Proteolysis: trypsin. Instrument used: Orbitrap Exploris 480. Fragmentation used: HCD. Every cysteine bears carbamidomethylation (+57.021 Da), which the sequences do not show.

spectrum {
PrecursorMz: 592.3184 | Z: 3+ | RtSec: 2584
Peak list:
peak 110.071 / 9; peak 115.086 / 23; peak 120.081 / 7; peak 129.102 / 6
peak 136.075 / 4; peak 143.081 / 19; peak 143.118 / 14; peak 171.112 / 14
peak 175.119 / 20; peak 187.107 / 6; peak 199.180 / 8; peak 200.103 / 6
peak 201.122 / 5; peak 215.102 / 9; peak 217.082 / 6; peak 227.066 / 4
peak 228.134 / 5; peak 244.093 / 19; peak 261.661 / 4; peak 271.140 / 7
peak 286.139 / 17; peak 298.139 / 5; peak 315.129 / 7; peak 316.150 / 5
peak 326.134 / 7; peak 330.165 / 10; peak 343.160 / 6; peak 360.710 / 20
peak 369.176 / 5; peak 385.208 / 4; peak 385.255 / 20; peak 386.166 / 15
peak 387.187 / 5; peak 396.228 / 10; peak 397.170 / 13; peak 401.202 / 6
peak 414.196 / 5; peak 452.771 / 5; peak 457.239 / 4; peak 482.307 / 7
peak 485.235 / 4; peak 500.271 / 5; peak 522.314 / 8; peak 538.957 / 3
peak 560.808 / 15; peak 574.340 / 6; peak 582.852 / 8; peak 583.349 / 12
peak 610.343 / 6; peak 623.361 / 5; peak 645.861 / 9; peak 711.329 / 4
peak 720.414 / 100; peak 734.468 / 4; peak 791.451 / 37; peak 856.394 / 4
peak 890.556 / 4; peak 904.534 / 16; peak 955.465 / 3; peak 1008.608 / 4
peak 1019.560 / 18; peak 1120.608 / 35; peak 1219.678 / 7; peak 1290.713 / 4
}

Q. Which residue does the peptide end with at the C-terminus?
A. R = arginine.

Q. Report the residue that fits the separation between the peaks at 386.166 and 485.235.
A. Observed difference: 99.069. Matching residue: valine (V). Residue mass: 99.068.

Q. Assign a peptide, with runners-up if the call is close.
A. AAQDVAVTDLAPTHPIR
How sure: 99%

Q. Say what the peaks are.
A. 175.119 -> y1, 385.255 -> y3, 522.314 -> y4, 261.661 -> y4++, 623.361 -> y5, 720.414 -> y6, 360.710 -> y6++, 791.451 -> y7, 396.228 -> y7++, 904.534 -> y8, 452.771 -> y8++, 1019.560 -> y9, 1120.608 -> y10, 560.808 -> y10++, 1219.678 -> y11, 610.343 -> y11++, 1290.713 -> y12, 645.861 -> y12++, 143.081 -> b2, 271.140 -> b3, 386.166 -> b4, 485.235 -> b5, 115.086 -> a2, 457.239 -> a5, 143.118 -> int(VA-CO), 171.112 -> int(VA), 187.107 -> int(DV-CO), 200.103 -> int(AQ), 201.122 -> int(VT), 215.102 -> int(DV), 217.082 -> int(TD), 244.093 -> int(QD), 286.139 -> int(DVA), 298.139 -> int(VTD-H2O), 315.129 -> int(AQD), 316.150 -> int(VTD), 330.165 -> int(TDL), 343.160 -> int(QDV), 385.208 -> int(DVAV), 387.187 -> int(AVTD), 401.202 -> int(TDLA), 414.196 -> int(AQDV), 110.071 -> imm. H

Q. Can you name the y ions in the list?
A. y1, y3, y4, y5, y6, y7, y8, y9, y10, y11 and y12.

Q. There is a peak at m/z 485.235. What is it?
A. Ion: b5. m/z: 485.235. Corresponds to the first 5 residues (AAQDV), charge 1+.

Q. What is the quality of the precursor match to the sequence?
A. With a calculated m/z of 592.3197, the error comes to -2.2 ppm.